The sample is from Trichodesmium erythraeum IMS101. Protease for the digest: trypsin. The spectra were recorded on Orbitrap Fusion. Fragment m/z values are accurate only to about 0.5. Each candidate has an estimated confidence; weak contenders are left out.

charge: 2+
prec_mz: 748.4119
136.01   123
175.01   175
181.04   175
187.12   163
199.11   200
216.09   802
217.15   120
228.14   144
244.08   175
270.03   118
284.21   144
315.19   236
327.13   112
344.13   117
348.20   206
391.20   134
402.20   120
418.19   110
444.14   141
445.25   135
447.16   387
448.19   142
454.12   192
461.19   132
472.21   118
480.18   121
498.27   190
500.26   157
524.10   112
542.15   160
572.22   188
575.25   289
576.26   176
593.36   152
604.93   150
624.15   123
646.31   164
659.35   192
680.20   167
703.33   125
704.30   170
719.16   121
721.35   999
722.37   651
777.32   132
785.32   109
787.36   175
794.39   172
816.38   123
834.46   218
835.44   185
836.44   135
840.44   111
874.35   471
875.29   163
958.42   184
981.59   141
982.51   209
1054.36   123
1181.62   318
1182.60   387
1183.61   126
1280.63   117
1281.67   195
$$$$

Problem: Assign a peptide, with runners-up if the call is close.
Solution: SQVSLFLPSFDKK
Match confidence: 99%

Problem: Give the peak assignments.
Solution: 721.35 = y6+ | 216.09 = b2+ | 1181.62 = y10+ | 315.19 = b3+ | 834.46 = y7+ | 199.11 = b2-NH3+ | 498.27 = b5-NH3+ | 981.59 = y8+ | 703.33 = y6-H2O+ | 402.20 = b4+ | 1280.63 = y11+

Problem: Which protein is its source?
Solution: Anion-transporting ATPase (Tery_0875, Q117P6), residues 305 to 317.

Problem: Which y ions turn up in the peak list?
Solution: y6, y7, y8, y10 and y11.

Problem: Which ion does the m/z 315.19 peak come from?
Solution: Ion: b3+. m/z: 315.19. Corresponds to the first 3 residues (SQV), charge 1+.

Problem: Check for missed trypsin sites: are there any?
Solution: Missed after K12; count 1.